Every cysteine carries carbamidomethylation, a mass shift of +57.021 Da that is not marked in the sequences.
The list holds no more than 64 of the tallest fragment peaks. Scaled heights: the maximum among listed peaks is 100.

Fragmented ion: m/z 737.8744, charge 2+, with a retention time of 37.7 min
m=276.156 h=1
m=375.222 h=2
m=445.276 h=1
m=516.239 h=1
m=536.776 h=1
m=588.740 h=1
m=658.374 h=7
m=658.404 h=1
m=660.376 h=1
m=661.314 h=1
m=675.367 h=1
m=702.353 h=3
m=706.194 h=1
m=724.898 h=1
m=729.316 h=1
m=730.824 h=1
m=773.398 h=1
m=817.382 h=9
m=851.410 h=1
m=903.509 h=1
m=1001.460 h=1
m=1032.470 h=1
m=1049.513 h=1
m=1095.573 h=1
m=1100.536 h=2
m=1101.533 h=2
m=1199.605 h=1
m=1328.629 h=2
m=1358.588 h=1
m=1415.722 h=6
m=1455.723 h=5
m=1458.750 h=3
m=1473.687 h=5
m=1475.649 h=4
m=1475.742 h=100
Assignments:
- y2+, 276.156
- y3+, 375.222
- y6+, 658.374
- y7+, 773.398
- b6+, 702.353
- b7+, 817.382
- b9+, 1001.460
- b10+, 1100.536
- b11+, 1199.605
- b12+, 1328.629
- b10+ isotope, 1101.533
What it could be:
  RYGPLDDPSVVEK (prob. 0.99)
Formula: C65H103N17O22 | Error: -8.2 ppm | Explained intensity: 17% | Bonds covered: 6 of 12 | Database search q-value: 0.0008 | Stretches of unproven order: R1-D6, P8-S9

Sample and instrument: Proteins were digested with trypsin. Tandem mass spectra were obtained on timsTOF Pro.